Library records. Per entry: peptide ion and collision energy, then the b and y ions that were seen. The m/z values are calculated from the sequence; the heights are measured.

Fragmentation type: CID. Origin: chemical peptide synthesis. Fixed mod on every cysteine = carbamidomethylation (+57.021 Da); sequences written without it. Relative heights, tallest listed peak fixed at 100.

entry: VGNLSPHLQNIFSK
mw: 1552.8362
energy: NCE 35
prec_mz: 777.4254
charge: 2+
mass_to_charge: [234.145, 271.140, 381.213, 384.224, 425.245, 471.256, 493.775, 494.297, 542.301, 568.309, 585.817, 587.322, 608.340, 642.359, 699.380, 704.373, 705.368, 727.891, 736.399, 818.452, 849.483, 946.510, 986.542, 1060.553, 1083.595, 1170.627, 1173.637, 1283.711, 1320.706, 1407.738]
RelativeIntensity: [2, 4, 7, 2, 2, 6, 4, 3, 9, 2, 4, 2, 6, 4, 9, 3, 5, 12, 10, 7, 9, 5, 8, 4, 100, 31, 15, 2, 12, 4]
assignment: ["y2", "b3", "y3", "b4", "y7++", "b5", "y8++", "y4", "y9++", "b6", "y10++", "b11++", "y5", "y11++", "y12++", "b13++", "b7", "y13++", "y6", "b8", "y7", "b9", "y8", "b10", "y9", "y10", "b11", "y11", "b12", "b13"]

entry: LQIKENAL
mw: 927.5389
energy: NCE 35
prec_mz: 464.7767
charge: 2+
mass_to_charge: [203.139, 242.150, 287.663, 344.205, 355.234, 399.229, 408.235, 446.225, 483.329, 574.320, 612.372, 687.404, 726.414, 797.452, 815.462]
RelativeIntensity: [2, 26, 3, 13, 8, 22, 100, 7, 2, 12, 1, 51, 3, 10, 2]
assignment: ["y2", "b2", "y5++", "y6++", "b3", "b7++", "y7++", "y4", "b4", "y5", "b5", "y6", "b6", "b7", "y7"]

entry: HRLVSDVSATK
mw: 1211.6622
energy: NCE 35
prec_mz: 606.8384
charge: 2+
mass_to_charge: [248.160, 294.167, 319.198, 354.693, 404.227, 406.230, 407.251, 447.743, 460.258, 483.262, 505.298, 506.320, 533.786, 538.309, 593.352, 620.325, 707.357, 708.379, 806.425, 807.447, 894.479, 919.509, 965.516, 1066.564]
RelativeIntensity: [11, 6, 6, 6, 7, 14, 3, 12, 4, 15, 72, 24, 13, 4, 3, 2, 8, 100, 4, 21, 7, 16, 37, 14]
assignment: ["y2", "b2", "y3", "b6++", "b7++", "y4", "b3", "b8++", "y9++", "b9++", "y5", "b4", "b10++", "y10++", "b5", "y6", "y7", "b6", "y8", "b7", "b8", "y9", "b9", "b10"]

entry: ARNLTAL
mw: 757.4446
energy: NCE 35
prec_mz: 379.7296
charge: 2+
mass_to_charge: [132.102, 203.139, 228.146, 304.187, 314.182, 342.188, 344.211, 455.272, 531.314, 556.320, 627.357]
RelativeIntensity: [32, 35, 4, 10, 15, 1, 1, 15, 3, 52, 100]
assignment: ["y1", "y2", "b2", "y3", "b6++", "b3", "y6++", "b4", "y5", "b5", "b6"]

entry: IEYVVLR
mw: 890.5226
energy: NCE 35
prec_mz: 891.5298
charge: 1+
mass_to_charge: [387.271, 406.197, 486.340, 505.266, 649.403, 717.418]
RelativeIntensity: [2, 100, 3, 89, 3, 3]
assignment: ["y3", "b3", "y4", "b4", "y5", "b6"]

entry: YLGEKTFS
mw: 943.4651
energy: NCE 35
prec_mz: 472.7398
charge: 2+
mass_to_charge: [253.118, 277.155, 334.176, 391.208, 420.219, 463.219, 482.261, 611.304, 668.325, 692.361, 781.409, 839.430]
RelativeIntensity: [2, 35, 2, 1, 3, 9, 2, 2, 100, 2, 4, 9]
assignment: ["y2", "b2", "b3", "y7++", "b7++", "b4", "y4", "y5", "y6", "b6", "y7", "b7"]

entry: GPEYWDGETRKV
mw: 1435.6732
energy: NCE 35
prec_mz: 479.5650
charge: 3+
mass_to_charge: [155.081, 252.169, 284.124, 345.201, 402.282, 447.187, 495.754, 503.330, 577.285, 632.373, 633.267, 641.807, 660.304, 689.394, 690.333, 748.294, 804.421]
RelativeIntensity: [6, 3, 7, 30, 1, 6, 34, 3, 47, 23, 26, 100, 2, 4, 2, 4, 2]
assignment: ["b2", "y4++", "b3", "y6++", "y3", "b4", "y8++", "y4", "y9++", "y5", "b5", "y10++", "b11++", "y6", "y11++", "b6", "y7"]

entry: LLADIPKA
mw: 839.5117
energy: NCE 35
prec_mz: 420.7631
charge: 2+
mass_to_charge: [227.175, 298.213, 315.203, 364.221, 376.239, 413.239, 428.287, 526.324, 543.314, 614.351, 727.435]
RelativeIntensity: [38, 7, 8, 3, 7, 4, 4, 6, 11, 100, 4]
assignment: ["b2", "b3", "y3", "y7++", "b7++", "b4", "y4", "b5", "y5", "y6", "y7"]

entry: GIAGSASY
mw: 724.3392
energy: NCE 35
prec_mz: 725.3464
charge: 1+
mass_to_charge: [242.150, 269.113, 299.171, 340.150, 386.203, 427.182, 457.241, 484.204, 544.273, 555.241, 668.325]
RelativeIntensity: [2, 10, 7, 8, 18, 8, 57, 20, 100, 83, 2]
assignment: ["b3", "y2", "b4", "y3", "b5", "y4", "b6", "y5", "b7", "y6", "y7"]